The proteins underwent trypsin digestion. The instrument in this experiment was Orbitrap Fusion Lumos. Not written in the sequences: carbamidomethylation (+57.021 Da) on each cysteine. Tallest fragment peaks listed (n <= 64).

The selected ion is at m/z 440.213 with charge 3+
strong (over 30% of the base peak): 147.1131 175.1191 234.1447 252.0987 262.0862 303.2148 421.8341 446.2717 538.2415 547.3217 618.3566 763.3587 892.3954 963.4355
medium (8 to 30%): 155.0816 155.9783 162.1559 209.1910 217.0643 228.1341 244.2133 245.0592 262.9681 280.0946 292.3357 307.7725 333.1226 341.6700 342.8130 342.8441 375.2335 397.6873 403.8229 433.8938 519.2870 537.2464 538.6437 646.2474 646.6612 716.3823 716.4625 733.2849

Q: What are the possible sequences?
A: LNQAEDETDRK
Probability: 99%

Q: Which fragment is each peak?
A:
- 147.1131: y1
- 303.2148: y2
- 519.2870: y4
- 763.3587: y6
- 892.3954: y7
- 963.4355: y8
- 228.1341: b2
- 537.2464: y9-H2O++